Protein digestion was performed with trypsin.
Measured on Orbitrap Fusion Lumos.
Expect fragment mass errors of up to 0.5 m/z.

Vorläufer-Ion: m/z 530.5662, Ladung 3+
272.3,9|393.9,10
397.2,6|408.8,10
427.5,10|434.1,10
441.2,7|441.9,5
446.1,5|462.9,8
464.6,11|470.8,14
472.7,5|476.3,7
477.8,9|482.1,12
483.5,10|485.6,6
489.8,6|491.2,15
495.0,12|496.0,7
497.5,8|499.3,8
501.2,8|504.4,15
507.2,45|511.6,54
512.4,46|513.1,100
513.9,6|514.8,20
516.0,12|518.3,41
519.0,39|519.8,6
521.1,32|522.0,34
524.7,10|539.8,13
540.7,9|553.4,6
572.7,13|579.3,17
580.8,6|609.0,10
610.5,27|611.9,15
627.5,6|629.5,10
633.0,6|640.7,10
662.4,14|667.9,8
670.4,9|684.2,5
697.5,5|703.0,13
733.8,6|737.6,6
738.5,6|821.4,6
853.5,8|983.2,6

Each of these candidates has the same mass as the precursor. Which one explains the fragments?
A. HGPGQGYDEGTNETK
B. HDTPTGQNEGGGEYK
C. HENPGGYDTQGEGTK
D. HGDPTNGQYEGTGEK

Choice B (HDTPTGQNEGGGEYK).

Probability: 0.98
Fragment ions: [(519.0, "b10^2"), (491.2, "y9^2 or b9^2"), (640.7, "b13^2"), (524.7, "precursor-H2O^3"), (427.5, "y8^2"), (853.5, "y8"), (553.4, "y5")]